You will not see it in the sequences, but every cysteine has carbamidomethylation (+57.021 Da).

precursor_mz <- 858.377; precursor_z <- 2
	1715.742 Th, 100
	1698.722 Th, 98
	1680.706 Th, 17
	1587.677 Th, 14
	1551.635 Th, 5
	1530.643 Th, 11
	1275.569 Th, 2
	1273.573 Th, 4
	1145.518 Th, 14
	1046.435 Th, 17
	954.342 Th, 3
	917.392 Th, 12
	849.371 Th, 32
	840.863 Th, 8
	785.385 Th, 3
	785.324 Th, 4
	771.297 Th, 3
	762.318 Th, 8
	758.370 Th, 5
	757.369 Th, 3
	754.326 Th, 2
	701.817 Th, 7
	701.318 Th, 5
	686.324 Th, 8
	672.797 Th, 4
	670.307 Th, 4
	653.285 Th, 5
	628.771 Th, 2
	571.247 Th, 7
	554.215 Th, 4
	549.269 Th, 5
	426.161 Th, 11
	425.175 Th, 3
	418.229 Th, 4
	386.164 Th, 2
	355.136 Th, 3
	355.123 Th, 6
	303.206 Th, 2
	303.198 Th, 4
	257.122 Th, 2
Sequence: QGEGAQVECAHMDGVK (confident, 99%)
Calculated mass: 1714.7403 Da
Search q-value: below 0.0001
Observed mass: 1714.739 Da
Order not fixed by the main ion series: G14-V15
Peak assignments:
precursor: 1715.742
precursor-H2O++: 849.371
y9: 1046.435
y10: 1145.518
y15: 1587.677
y8: 917.392
b5-NH3: 426.161
y14: 1530.643
y6: 686.324
b6: 571.247
y13++ 13C: 701.817
b4-NH3: 355.123
b15-H2O: 1551.635
b7-NH3: 653.285
y5: 549.269
y13++: 701.318
y4: 418.229
b6-NH3: 554.215
y11: 1273.573
b7: 670.307
y12++: 672.797
b15++: 785.324
y7: 757.369
b5-H2O: 425.175
int. GAQ: 257.122
int. EGAQ: 386.164
y3: 303.206
y11-NH3++: 628.771

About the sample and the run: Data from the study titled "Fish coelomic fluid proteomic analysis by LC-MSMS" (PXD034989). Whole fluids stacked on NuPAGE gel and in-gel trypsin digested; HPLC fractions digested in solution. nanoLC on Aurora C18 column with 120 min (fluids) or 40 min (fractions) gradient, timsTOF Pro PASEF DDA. The sample was digested using trypsin. Spectra from timsTOF Pro.